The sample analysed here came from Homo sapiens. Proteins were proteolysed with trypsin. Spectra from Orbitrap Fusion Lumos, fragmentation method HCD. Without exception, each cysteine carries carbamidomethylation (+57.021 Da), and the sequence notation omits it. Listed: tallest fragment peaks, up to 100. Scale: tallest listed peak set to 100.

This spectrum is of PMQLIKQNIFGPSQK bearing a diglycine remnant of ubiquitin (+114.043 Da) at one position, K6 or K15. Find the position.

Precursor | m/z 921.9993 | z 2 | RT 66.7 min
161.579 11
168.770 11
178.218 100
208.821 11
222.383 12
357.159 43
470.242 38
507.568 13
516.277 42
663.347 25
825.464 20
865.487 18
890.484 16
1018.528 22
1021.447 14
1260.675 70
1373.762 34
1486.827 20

What is seen for y5 at 516.277, y6 at 663.347 and y9 at 1018.528 fits K6 and does not fit K15. The site is K6, that is, PMQLIK(gg)QNIFGPSQK.

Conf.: confident, 99%
Matched peaks: {"1260.675": "y10", "357.159": "b3", "516.277": "y5", "470.242": "b4", "1373.762": "y11", "663.347": "y6", "1018.528": "y9", "825.464": "b6", "1486.827": "y12", "890.484": "y8"}